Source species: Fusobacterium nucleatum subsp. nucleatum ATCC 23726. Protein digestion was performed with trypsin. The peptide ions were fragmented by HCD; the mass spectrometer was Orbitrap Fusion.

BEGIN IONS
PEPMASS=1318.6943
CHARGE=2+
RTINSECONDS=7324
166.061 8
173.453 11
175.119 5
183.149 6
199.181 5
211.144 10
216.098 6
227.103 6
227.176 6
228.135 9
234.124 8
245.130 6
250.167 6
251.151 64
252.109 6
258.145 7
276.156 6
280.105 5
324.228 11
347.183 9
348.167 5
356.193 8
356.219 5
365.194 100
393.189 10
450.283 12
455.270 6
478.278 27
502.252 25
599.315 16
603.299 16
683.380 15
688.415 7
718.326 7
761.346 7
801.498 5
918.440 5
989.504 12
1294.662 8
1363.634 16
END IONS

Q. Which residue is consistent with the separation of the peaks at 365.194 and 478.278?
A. A difference of 113.084 is observed; it matches leucine or isoleucine (L/I), residue mass 113.084.

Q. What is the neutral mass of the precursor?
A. Subtract 1.00728 from the m/z and multiply the result by 2: 2635.374 Da.

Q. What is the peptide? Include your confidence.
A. IHNIPLIMIDIPFSNTVDTPEEK, probability 0.90

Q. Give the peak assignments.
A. IP-CO internal = 183.15, LI-CO internal = 199.18, IP internal = 211.14, NT internal = 216.10, PE internal = 227.10, LI internal = 227.18, NI internal = 228.14, IM internal = 245.13, b2 = 251.15, HN internal = 252.11, y2-H2O = 258.15, y2 = 276.16, IPL internal = 324.23, b3-H2O = 347.18, b3-NH3 = 348.17, b3 = 365.19, a4 = 450.28, PLIM internal = 455.27, b4 = 478.28, y4 = 502.25, y5 = 603.30, PLIMID internal = 683.38, b6 = 688.42, y6 = 718.33, b7 = 801.50, y8 = 918.44, y12 = 1363.63